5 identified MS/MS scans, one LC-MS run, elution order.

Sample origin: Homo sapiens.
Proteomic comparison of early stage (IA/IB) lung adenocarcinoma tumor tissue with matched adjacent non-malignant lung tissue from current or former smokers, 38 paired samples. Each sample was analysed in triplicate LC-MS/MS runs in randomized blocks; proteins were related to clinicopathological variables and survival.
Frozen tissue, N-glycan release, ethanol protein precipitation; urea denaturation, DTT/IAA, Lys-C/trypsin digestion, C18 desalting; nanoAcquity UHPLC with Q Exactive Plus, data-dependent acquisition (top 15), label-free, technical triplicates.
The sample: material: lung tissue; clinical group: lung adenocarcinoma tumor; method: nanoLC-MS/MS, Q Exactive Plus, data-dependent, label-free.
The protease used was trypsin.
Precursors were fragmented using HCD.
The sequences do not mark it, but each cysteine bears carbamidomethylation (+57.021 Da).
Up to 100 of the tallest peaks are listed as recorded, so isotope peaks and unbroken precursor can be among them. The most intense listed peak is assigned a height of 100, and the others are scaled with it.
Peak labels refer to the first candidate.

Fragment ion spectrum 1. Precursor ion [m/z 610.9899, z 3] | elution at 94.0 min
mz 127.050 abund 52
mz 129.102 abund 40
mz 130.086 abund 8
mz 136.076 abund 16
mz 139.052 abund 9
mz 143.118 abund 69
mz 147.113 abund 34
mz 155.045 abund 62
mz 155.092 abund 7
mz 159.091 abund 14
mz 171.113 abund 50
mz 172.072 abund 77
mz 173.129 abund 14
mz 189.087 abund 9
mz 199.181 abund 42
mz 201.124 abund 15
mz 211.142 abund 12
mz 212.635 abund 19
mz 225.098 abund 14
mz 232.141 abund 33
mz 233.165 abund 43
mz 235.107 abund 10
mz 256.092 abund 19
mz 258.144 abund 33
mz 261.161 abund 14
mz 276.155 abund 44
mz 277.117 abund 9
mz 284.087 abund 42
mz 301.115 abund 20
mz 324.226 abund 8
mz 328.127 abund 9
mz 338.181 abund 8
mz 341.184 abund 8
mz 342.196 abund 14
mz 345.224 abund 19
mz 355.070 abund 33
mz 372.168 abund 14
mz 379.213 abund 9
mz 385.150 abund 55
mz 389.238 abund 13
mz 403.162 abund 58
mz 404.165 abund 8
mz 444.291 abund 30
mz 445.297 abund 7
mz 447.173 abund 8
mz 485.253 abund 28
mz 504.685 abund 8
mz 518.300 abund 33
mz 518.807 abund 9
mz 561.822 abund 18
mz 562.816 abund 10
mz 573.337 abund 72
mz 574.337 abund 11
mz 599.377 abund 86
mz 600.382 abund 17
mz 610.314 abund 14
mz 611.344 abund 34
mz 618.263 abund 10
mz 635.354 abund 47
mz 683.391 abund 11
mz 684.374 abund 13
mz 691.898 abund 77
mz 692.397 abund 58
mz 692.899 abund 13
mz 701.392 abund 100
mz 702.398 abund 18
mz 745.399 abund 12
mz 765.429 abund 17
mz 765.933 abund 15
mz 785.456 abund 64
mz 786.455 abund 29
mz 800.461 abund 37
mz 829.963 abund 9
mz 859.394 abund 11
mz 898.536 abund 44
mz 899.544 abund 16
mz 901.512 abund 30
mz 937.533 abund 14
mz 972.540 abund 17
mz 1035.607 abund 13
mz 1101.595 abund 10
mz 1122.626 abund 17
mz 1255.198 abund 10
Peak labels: 147.113 = y1 +K, 276.155 = y2 +E, 389.238 = y3 +I, 599.377 = y5 +PL, 785.456 = y6 +W, 898.536 = y7 +L, 1035.607 = y8 +H, 518.300 = y8++, 1122.626 = y9 +S, 561.822 = y9++, 635.354 = y10++ +F, 691.898 = y11++ +L, 765.429 = y12++ +F, 829.963 = y13++ +E, 172.072 = b2 +GN, 301.115 = b3 +E, 129.102 = y1-H2O, 130.086 = y1-NH3, 258.144 = y2-H2O, 683.391 = y11-NH3++, 155.045 = b2-NH3, 284.087 = b3-NH3, 211.142 = int PL, 225.098 = int SH, 233.165 = int FL-CO, 235.107 = int FS, 261.161 = int FL, 277.117 = int EF, 324.226 = int PLI, 338.181 = int SHL, 372.168 = int FSH, 485.253 = int LFSH, 159.091 = imm W, 600.382 = y5 isotope, 692.397 = y11++ isotope, 692.899 = y11++ 2nd isotope, 765.933 = y12++ isotope, 786.455 = y6 isotope, 899.544 = y7 isotope
Proposed sequence: GNEFLFSHLWPLIEK isolated at M+1
Match confidence: 90%
Formula: C89H128N20O22; Theoretical neutral mass: 1828.9512 Da; Order taken from the database: G1-N2, P11-L12

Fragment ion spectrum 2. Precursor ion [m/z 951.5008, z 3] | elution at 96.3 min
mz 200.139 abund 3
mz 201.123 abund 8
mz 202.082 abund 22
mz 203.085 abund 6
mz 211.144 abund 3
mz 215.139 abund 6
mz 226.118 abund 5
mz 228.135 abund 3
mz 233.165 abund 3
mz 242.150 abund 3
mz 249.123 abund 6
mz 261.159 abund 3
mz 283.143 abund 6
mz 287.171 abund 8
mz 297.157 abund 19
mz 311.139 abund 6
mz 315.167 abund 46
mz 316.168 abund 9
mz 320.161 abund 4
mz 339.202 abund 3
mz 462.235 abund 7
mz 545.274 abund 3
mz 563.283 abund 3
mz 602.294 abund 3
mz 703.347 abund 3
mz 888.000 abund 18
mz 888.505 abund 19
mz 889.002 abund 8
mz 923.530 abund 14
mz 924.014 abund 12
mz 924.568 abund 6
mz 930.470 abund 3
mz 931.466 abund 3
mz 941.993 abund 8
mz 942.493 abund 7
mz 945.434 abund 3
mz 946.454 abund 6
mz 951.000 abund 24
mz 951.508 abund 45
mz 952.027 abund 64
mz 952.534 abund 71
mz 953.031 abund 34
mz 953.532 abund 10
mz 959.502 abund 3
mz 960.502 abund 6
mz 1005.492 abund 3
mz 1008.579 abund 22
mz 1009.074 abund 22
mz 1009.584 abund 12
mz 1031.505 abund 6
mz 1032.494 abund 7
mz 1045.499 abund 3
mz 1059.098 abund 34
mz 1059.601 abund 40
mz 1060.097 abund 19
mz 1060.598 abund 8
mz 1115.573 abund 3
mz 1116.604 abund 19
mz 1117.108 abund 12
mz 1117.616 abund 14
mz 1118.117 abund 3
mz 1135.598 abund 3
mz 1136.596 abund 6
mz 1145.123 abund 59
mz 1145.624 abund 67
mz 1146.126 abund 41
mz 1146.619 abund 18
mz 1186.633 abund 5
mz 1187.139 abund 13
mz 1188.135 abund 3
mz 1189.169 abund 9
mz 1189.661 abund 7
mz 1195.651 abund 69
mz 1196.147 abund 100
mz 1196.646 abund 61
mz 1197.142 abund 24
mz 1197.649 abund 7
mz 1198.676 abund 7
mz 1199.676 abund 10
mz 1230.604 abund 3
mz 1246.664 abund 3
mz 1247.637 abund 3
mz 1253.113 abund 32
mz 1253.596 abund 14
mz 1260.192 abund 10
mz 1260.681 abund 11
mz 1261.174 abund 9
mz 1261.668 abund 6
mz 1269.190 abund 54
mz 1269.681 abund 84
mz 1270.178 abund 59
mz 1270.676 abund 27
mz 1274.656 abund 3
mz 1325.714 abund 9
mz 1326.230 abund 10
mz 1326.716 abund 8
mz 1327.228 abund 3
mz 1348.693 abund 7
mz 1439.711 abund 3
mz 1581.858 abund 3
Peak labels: 888.000 = y15++, 923.530 = y16++ +A, 1008.579 = y18++ +LG, 1059.098 = y19++ +T, 1116.604 = y20++ +D, 1145.123 = y21++ +G, 1195.651 = y22++ +T, 1269.190 = y23++ +F, 1325.714 = y24++ +L, 202.082 = b2 +NS, 315.167 = b3 +L, 462.235 = b4 +F, 563.283 = b5 +T, 1136.596 = y21-NH3++, 1186.633 = y22-H2O++, 1187.139 = y22-NH3++, 1260.192 = y23-H2O++, 297.157 = b3-H2O, 545.274 = b5-H2O, 602.294 = b6-H2O, 931.466 = b9-H2O, 287.171 = a3, 201.123 = int SL, 211.144 = int PL, 215.139 = int TL, 233.165 = int LF-CO, 242.150 = int LGA, 249.123 = int FT, 261.159 = int LF, 203.085 = b2 isotope, 316.168 = b3 isotope, 888.505 = y15++ isotope, 889.002 = y15++ 2nd isotope, 1009.074 = y18++ isotope, 1009.584 = y18++ 2nd isotope, 1059.601 = y19++ isotope, 1060.097 = y19++ 2nd isotope, 1060.598 = y19++ 3rd isotope, 1117.108 = y20++ isotope, 1117.616 = y20++ 2nd isotope, 1118.117 = y20++ 3rd isotope, 1145.624 = y21++ isotope, 1146.126 = y21++ 2nd isotope, 1146.619 = y21++ 3rd isotope, 1196.147 = y22++ isotope, 1196.646 = y22++ 2nd isotope, 1197.142 = y22++ 3rd isotope, 1269.681 = y23++ isotope, 1270.178 = y23++ 2nd isotope, 1270.676 = y23++ 3rd isotope
Proposed sequence: NSLFTGDTLGAGQFSFQRPLLVLVDR isolated at M+1
Match confidence: 90%
Formula: C129H203N35O38; Theoretical neutral mass: 2850.5028 Da; Order taken from the database: N1-S2, L9-G10, G12-R26

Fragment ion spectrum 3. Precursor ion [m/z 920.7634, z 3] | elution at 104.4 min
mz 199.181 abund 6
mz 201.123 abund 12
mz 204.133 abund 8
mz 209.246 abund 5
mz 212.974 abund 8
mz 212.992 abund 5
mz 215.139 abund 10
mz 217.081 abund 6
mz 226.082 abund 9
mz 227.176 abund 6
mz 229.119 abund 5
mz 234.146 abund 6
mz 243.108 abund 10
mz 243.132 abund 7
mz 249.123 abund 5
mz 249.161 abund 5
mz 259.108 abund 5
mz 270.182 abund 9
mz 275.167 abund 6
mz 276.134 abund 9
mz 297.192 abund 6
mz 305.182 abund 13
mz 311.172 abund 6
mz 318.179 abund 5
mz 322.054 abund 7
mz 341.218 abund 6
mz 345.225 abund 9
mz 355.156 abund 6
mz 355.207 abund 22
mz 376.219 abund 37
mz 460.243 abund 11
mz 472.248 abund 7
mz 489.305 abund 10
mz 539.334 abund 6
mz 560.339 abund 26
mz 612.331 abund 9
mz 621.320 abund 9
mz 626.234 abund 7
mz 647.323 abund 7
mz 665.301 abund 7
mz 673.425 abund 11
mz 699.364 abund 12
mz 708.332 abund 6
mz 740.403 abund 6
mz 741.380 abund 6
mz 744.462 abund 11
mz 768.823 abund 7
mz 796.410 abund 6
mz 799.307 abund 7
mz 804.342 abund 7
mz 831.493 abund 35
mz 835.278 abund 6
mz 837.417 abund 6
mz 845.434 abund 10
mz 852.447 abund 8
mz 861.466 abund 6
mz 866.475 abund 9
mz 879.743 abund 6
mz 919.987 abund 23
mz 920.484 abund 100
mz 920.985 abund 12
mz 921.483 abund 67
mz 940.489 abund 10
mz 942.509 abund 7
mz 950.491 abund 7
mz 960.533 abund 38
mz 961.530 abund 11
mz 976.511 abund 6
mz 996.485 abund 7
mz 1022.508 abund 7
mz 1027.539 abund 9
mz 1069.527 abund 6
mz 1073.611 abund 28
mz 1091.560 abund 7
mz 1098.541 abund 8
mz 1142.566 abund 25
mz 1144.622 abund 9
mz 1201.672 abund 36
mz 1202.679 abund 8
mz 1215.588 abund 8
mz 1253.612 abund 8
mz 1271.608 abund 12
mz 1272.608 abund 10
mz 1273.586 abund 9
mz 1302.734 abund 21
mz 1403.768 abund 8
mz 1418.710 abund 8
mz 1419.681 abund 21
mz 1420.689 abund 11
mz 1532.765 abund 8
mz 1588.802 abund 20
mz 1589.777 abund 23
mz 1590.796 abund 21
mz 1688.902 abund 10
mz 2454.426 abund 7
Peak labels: 204.133 = y2 +GK, 305.182 = y3 +T, 376.219 = y4 +A, 489.305 = y5 +I, 560.339 = y6 +A, 673.425 = y7 +I, 744.462 = y8 +A, 831.493 = y9 +S, 960.533 = y10 +E, 1073.611 = y11 +L, 1201.672 = y13 +GA, 1302.734 = y14 +T, 1403.768 = y15 +T, 243.108 = b2 +NQ, 835.278 = b8, 226.082 = b2-NH3, 961.530 = y10 isotope, 1202.679 = y13 isotope
Proposed sequence: NQGACGSCWTFSTTGALESAIAIATGK isolated at M+1
Match confidence: 90%
Formula: C116H183N33O41S2; Theoretical neutral mass: 2758.2691 Da; Order taken from the database: N1-Q2, G3-C8, W9-S12, G15-A16, G26-K27

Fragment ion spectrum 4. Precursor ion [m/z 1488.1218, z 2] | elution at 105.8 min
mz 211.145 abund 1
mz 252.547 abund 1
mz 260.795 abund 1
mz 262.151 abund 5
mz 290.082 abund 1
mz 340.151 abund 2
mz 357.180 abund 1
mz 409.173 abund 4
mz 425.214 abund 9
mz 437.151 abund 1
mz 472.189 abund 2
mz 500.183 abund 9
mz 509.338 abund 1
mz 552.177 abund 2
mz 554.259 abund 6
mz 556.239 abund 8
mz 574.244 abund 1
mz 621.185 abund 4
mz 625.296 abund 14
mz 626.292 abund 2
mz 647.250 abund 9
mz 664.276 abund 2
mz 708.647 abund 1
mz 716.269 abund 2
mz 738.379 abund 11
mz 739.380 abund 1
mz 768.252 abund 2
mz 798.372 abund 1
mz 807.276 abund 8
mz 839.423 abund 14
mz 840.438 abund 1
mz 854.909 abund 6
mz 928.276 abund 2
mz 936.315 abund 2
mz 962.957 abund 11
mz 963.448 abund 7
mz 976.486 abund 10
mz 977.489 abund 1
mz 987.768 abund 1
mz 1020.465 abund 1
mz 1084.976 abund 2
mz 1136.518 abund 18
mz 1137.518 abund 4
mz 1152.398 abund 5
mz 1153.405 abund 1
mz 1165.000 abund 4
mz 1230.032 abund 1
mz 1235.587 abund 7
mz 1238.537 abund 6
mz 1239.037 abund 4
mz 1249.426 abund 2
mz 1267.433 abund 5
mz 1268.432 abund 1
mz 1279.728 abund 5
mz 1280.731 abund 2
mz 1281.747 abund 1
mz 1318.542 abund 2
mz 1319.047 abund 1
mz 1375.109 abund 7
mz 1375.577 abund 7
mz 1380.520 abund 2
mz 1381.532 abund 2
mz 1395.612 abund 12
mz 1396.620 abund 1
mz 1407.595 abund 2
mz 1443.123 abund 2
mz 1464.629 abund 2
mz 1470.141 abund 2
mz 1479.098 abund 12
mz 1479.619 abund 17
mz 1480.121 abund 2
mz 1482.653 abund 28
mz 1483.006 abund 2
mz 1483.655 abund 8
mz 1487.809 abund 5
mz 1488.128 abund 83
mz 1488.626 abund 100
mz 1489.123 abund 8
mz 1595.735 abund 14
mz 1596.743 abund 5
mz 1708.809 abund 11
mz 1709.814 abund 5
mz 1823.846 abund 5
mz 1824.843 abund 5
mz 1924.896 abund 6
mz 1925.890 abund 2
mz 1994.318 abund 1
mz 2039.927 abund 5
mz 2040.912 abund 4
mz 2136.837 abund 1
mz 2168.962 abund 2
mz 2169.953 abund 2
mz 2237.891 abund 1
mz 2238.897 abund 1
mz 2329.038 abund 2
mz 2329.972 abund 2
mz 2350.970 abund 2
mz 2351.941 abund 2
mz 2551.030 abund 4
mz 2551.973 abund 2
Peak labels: 262.151 = y2 +SR, 425.214 = y3 +Y, 554.259 = y4 +E, 625.296 = y5 +A, 738.379 = y6 +L, 839.423 = y7 +T, 976.486 = y8 +H, 1136.518 = y9 +C, 1235.587 = y10 +V, 1395.612 = y11 +C, 1482.653 = y12 +S, 1595.735 = y13 +L, 798.372 = y13++, 1708.809 = y14 +L, 854.909 = y14++, 1823.846 = y15 +D, 1924.896 = y16 +T, 962.957 = y16++, 2039.927 = y17 +D, 1020.465 = y17++, 2168.962 = y18 +E, 1084.976 = y18++, 1165.000 = y19++ +C, 1238.537 = y20++ +F, 1318.542 = y21++ +C, 1375.109 = y22++ +L, 340.151 = b3 +(-17.03)-QDL, 500.183 = b4 +C, 647.250 = b5 +F, 807.276 = b6 +C, 936.315 = b7 +E, 1152.398 = b9 +DT, 1267.433 = b10 +D, 1380.520 = b11 +L, 2136.837 = b17, 2237.891 = b18 +T, 2350.970 = b19 +L, 2551.030 = b21 +AE, 1464.629 = y12-H2O, 1230.032 = y20-NH3++, 1249.426 = b10-H2O, 472.189 = a4, 1479.619 = precursor-NH3++, 1488.128 = precursor++, 290.082 = int CE, 437.151 = int FCE, 552.177 = int FCED, 739.380 = y6 isotope, 977.489 = y8 isotope, 1137.518 = y9 isotope, 1153.405 = b9 isotope, 1239.037 = y20++ isotope, 1268.432 = b10 isotope, 1319.047 = y21++ isotope, 1381.532 = b11 isotope, 1396.620 = y11 isotope, 1480.121 = precursor-NH3++ isotope, 1483.655 = y12 isotope, 1488.626 = precursor++ isotope, 1489.123 = precursor++ 2nd isotope, 1596.743 = y13 isotope, 1709.814 = y14 isotope, 1824.843 = y15 isotope, 1925.890 = y16 isotope, 2169.953 = y18 isotope, 2238.897 = b18 isotope
Proposed sequence: (-17.03)-QDLCFCEDTDLLSCVCHTLAEYSR
Match confidence: 99%
Formula: C123H187N33O45S4; Theoretical neutral mass: 2974.2242 Da; Order taken from the database: Q1-D2, S23-R24

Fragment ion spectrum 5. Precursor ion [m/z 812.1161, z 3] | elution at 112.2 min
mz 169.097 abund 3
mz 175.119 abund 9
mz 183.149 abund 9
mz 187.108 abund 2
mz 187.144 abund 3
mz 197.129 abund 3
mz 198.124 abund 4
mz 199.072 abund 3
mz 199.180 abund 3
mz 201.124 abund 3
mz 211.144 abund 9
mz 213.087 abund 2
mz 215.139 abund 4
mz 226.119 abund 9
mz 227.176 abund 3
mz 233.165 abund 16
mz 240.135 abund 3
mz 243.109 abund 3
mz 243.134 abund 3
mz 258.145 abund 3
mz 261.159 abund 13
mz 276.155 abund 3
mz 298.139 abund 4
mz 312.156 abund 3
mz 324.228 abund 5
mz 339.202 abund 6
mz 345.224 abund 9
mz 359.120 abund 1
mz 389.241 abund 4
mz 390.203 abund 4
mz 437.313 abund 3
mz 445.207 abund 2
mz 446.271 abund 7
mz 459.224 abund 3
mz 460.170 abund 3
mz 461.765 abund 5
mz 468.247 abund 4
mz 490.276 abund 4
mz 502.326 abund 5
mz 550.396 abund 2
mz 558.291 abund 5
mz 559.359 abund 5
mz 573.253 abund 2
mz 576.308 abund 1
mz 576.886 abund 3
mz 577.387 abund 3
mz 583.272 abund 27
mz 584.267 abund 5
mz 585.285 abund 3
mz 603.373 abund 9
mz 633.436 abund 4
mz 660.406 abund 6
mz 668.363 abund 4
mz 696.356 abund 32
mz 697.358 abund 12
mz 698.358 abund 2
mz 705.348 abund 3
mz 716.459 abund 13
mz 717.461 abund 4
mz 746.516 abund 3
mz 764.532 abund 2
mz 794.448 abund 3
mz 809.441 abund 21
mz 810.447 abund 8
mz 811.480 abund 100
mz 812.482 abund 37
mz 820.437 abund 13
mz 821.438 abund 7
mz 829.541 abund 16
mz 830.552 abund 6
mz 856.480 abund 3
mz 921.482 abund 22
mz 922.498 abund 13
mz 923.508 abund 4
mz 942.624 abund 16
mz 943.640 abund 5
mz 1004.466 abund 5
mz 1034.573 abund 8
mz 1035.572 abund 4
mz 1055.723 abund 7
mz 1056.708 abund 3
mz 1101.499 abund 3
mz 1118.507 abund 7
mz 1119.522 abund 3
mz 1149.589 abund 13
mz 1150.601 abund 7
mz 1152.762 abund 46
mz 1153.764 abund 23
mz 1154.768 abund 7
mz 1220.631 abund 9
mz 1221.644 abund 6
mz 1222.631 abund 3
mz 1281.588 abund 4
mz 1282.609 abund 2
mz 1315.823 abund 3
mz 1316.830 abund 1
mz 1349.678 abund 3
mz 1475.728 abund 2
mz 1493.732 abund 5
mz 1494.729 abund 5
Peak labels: 276.155 = y2 +EK, 389.241 = y3 +L, 502.326 = y4 +L, 603.373 = y5 +T, 716.459 = y6 +L, 829.541 = y7 +L, 942.624 = y8 +L, 1055.723 = y9 +L, 1152.762 = y10 +P, 576.886 = y10++, 1315.823 = y11 +Y, 261.159 = b2 +FL, 390.203 = b3 +E, 576.308 = b5 +SV, 705.348 = b6 +E, 1004.466 = b9 +GNQ, 1118.507 = b10 +N, 1281.588 = b11 +Y, 258.145 = y2-H2O, 856.480 = y15-NH3++, 459.224 = b4-H2O, 558.291 = b5-H2O, 1101.499 = b10-NH3, 233.165 = a2, 324.228 = int PLL, 437.313 = int PLLL, 550.396 = int PLLLL, 577.387 = y10++ isotope, 717.461 = y6 isotope, 830.552 = y7 isotope, 1153.764 = y10 isotope, 1154.768 = y10 2nd isotope, 1316.830 = y11 isotope
Proposed sequence: FLESVEGNQNYPLLLLTLLEK isolated at M+1
Match confidence: 90%
Formula: C113H181N25O34; Theoretical neutral mass: 2432.3203 Da; Order taken from the database: F1-L2, S4-V5, G7-Q9, E20-K21